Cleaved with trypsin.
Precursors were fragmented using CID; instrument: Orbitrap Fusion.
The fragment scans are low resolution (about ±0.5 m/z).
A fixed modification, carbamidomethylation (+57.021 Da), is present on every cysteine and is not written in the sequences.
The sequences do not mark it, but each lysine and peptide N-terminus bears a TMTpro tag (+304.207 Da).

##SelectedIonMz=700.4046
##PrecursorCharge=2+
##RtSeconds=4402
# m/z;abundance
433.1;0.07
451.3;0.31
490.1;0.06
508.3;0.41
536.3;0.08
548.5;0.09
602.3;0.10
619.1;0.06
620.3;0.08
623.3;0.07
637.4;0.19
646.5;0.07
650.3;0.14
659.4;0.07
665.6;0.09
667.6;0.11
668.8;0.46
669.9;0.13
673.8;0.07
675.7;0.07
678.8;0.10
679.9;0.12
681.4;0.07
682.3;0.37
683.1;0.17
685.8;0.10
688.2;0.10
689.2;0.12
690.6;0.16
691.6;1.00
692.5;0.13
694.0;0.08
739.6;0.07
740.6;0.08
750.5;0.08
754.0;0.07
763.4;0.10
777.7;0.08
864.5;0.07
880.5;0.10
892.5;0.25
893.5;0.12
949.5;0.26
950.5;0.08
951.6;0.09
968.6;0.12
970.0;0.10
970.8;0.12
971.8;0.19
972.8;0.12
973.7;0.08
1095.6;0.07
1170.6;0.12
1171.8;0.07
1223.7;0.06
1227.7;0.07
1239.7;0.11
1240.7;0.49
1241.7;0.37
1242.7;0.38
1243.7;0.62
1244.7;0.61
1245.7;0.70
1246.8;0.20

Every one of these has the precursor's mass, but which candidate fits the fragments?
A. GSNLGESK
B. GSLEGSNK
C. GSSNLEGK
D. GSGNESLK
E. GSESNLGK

C, sequence GSSNLEGK.

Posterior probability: 99%
Interpreted peaks: 451.3: y1+; 637.4: y3+; 750.5: y4+; 951.6: y6+; 536.3: b3+; 650.3: b4+; 763.4: b5+; 892.5: b6+; 949.5: b7+; 620.3: y3-NH3+; 508.3: y2+ or a3+; 691.6: prec-H2O++; 893.5: b6+ 13C; 950.5: b7+ 13C